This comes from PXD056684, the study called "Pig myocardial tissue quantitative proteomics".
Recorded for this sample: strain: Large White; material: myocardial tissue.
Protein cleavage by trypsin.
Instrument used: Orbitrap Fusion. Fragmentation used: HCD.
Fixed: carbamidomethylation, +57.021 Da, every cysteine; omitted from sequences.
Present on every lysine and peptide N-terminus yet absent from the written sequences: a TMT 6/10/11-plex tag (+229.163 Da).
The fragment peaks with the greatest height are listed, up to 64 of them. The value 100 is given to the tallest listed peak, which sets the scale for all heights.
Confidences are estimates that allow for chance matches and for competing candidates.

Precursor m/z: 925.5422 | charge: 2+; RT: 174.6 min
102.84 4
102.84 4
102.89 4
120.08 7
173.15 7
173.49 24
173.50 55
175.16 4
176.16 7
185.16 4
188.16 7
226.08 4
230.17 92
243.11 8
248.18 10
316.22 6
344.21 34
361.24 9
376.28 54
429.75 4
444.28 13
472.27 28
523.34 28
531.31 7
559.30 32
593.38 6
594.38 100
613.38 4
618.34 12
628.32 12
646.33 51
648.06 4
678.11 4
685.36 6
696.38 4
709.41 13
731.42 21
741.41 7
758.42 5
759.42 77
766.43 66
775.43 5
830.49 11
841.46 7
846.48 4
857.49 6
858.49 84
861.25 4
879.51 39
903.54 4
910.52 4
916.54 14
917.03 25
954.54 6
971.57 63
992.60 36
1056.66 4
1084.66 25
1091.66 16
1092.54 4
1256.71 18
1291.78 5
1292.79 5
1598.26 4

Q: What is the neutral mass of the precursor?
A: Result 1849.070 Da; calc: (m/z − 1.00728) × 2.

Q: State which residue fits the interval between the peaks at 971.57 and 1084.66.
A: The step is 113.09; leucine or isoleucine (L/I) has residue mass 113.08 and matches it.

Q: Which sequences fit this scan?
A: NQSSLVLIGDAFK, 99%

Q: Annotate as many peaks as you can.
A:
120.08 → imm(F)
230.17 → intact tag
316.22 → a1
344.21 → b1
376.28 → y1
444.28 → a2
472.27 → b2
523.34 → y2
531.31 → a3
559.30 → b3
594.38 → y3
618.34 → a4
628.32 → b4-18
646.33 → b4
709.41 → y4
731.42 → a5
741.41 → b5-18
759.42 → b5
766.43 → y5
830.49 → a6
841.46 → b6-17
858.49 → b6
879.51 → y6
916.54 → prec-18^2+
917.03 → prec-17^2+
954.54 → b7-17
971.57 → b7
992.60 → y7
1056.66 → a8
1084.66 → b8
1091.66 → y8
1256.71 → b10
1291.78 → y10
1292.79 → y10 isotope

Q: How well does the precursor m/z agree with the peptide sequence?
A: Compared with the calculated m/z (925.5430), the error amounts to -0.9 ppm.

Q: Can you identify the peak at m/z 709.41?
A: The identity of the m/z 709.41 peak is y4: the last 4 residues (DAFK), charge 1+.

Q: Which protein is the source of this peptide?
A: Myomesin 2 (MYOM2, A0A8D1E6J6), residues 1121 to 1133 (other genes whose proteins hold it: 1).